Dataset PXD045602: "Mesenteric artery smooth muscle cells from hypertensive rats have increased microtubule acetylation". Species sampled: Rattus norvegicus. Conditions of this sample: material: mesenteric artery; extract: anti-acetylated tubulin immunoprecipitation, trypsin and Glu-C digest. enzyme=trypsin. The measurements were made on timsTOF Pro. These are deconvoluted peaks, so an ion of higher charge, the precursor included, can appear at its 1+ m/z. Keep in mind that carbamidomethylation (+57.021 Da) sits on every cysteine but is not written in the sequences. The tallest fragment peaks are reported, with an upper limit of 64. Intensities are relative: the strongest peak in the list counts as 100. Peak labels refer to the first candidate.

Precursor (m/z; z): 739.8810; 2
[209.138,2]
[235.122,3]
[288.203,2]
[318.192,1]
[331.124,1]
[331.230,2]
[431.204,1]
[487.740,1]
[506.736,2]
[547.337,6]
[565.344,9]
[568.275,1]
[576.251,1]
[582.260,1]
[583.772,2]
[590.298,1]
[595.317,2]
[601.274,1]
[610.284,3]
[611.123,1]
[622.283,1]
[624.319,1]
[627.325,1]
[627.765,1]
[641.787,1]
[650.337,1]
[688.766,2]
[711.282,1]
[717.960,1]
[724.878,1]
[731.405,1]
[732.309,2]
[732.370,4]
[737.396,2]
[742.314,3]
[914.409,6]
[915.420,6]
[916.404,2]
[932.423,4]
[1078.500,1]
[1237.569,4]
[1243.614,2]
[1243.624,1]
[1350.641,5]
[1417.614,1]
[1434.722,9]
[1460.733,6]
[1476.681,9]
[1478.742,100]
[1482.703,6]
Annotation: no ion series assigned
Rank 1: unknown
Measured neutral mass: 1477.747 Da